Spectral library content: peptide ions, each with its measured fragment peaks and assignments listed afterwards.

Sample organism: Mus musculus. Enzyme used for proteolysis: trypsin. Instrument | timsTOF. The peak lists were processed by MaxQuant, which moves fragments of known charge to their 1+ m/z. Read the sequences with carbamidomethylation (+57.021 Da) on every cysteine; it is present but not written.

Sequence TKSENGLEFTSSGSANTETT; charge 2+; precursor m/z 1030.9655
152.057 / 100, 168.065 / 21
175.120 / 19, 185.092 / 10
201.123 / 8, 203.103 / 28 y2-H2O
204.087 / 41, 216.098 / 34 int GSA
221.114 / 21 y2, 226.082 / 9
230.150 / 17 b2, 231.098 / 27
274.092 / 15, 279.134 / 12
306.050 / 7, 312.048 / 35
312.192 / 18, 314.136 / 9
317.182 / 7 b3, 330.060 / 26
332.145 / 10 y3-H2O, 345.146 / 7
355.158 / 9, 366.139 / 8
413.238 / 18, 433.194 / 9 y4-H2O
547.240 / 7 y5-H2O, 610.213 / 8
713.348 / 6 b7-NH3, 730.375 / 21 b7
859.419 / 37 b8, 925.399 / 23
1006.489 / 27 b9, 1013.506 / 8
1089.534 / 10 b10-H2O, 1107.537 / 24 b10
1194.571 / 7 b11, 1338.630 / 8 b13
1496.682 / 9 b15, 1610.735 / 35 b16
Match probability: 0.99

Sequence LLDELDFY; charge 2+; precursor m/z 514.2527
72.082 / 18, 74.061 / 3
84.045 / 5 imm. E-H2O, 84.082 / 6
86.097 / 100 imm. L/I, 88.040 / 5 imm. D
102.056 / 4 imm. E, 110.072 / 5
119.050 / 4, 120.081 / 92 imm. F
123.044 / 3, 129.103 / 7
132.103 / 4, 136.076 / 61 imm. Y
143.118 / 4, 152.057 / 4
165.055 / 37, 166.087 / 3
175.119 / 3, 182.082 / 53 y1
183.113 / 3, 199.181 / 18 a2
201.124 / 5 int LD-CO, 215.140 / 3 int EL-CO
217.081 / 5 int DE-CO, 227.176 / 8 b2
229.118 / 8 int LD, 235.108 / 9 int DF-CO
243.134 / 3 int EL, 245.077 / 18 int DE
263.103 / 6 int DF, 329.150 / 7 y2
330.165 / 3, 340.151 / 4 int LDE-H2O
342.203 / 9 b3, 358.162 / 12 int LDE
376.188 / 4 int LDF, 443.250 / 3 a4
471.245 / 6 b4, 473.188 / 7 int DELD
Match probability: 0.95